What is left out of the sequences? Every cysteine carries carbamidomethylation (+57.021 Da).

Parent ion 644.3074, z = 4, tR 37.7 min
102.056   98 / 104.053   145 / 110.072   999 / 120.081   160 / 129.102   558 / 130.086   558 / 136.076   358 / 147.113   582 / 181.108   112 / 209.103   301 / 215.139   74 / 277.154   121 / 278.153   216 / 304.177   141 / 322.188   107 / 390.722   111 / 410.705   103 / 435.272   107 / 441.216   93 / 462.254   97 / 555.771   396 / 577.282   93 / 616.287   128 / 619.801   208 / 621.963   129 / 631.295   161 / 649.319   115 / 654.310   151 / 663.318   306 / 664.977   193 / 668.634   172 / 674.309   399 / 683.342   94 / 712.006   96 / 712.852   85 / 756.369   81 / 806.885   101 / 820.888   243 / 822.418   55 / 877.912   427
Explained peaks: y1 147.113, y2 278.153, y3 441.216, y5 683.342, y6++ 410.705, b9++ 555.771, b11++ 619.801, b12++ 663.318, b13++ 712.852, b14++ 756.369, b15++ 820.888, b16++ 877.912, b17+++ 631.295, b18+++ 674.309, b19+++ 712.006, y1-H2O 129.102, y1-NH3 130.086, y10-H2O++ 616.287, b12-H2O++ 654.310, int. IY 277.154, E immonium 102.056, M immonium 104.053, H immonium 110.072, Y immonium 136.076
Proposed sequence: RYTMSRSLDGASVSENHEIYMK
Est. probability: 0.99
Modified residues: none | Explained intensity: 76% | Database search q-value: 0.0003
Likely co-fragmented peptide: HALIIYDDLSK, 2+, precursor 644.35. Ions: b2 209.103, b3 322.188, b4 435.272, y4 462.254, y5 577.282

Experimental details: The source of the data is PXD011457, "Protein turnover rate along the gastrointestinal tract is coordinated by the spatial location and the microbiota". Material from Mus musculus was analysed. Sample conditions: fraction: SAX fraction pH 3. The peptides come from proteins digested with trypsin. Fragmentation used: HCD.